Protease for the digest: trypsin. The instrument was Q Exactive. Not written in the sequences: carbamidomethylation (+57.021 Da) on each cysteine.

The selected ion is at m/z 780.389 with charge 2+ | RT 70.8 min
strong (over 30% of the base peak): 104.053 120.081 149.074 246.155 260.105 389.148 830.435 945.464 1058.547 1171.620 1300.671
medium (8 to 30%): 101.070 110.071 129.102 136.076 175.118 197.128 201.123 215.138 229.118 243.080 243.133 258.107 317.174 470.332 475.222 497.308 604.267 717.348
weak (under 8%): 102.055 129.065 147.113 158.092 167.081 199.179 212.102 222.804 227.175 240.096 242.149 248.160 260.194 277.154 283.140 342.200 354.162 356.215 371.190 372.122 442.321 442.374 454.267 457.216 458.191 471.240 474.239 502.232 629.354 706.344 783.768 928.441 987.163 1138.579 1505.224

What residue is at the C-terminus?
Arginine (R)

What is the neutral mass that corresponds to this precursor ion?
1558.763 Da. Working: subtract the proton mass 1.00728 from the m/z, then multiply by 2.

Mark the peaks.
Imm-M 104.05
y9 1058.55
y2 246.16
b2 260.11
b3 389.15
y8 945.46
y7 830.44
y11 1300.67
y10 1171.62
b2-NH3 243.08
internal QE 258.11
y6 717.35
y1 175.12
internal EI 243.13
internal ID 229.12
y5 604.27
internal ID-CO 201.12
internal EI-CO 215.14
Imm-Q 101.07
y4 475.22
b3-NH3 372.12
internal IID 342.20
internal QEI 371.19
Imm-E 102.06
a4 474.24
y8-NH3 928.44
internal QE-H2O 240.10
y4-H2O 457.22
b4 502.23
internal EII 356.22
internal II 227.18
internal II-CO 199.18
y1-NH3 158.09

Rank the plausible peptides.
MQEIIDLLENDAR (near certain, 99%)

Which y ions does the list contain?
y1, y2, y4, y5, y6, y7, y8, y9, y10 and y11.